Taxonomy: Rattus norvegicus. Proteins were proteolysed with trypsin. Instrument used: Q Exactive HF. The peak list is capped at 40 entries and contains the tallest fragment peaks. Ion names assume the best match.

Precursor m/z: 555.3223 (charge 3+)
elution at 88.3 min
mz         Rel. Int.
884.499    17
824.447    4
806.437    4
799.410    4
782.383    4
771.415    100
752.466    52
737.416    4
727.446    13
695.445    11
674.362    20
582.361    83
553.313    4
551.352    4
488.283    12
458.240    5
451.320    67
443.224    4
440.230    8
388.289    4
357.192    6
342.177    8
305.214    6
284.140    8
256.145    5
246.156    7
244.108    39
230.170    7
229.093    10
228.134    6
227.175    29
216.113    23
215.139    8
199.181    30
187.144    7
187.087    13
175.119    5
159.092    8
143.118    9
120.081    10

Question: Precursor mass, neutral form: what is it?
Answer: With 1.00728 as the proton mass, (m/z − 1.00728) × 3 = 1662.945 Da.

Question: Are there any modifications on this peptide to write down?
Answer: Yes, the peptide has a TMTpro tag on K12.

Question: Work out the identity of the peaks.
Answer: 159.092 (imm W), 187.144 (internal LT-28), 215.139 (internal LT), 216.113 (a2), 228.134 (internal IN), 229.093 (internal NN), 244.108 (b2), 305.214 (tag ion), 342.177 (internal INN), 357.192 (b3), 440.230 (b4-18), 443.224 (internal TINN), 451.320 (y1), 458.240 (b4), 553.313 (b5-18), 582.361 (y2), 695.445 (y3), 752.466 (y4), 771.415 (a7), 782.383 (b7-17), 799.410 (b7)

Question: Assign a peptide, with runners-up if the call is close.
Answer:
1. GWLTINNIGIMK(tmtpro), 0.99

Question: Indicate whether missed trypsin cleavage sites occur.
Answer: Count: 0.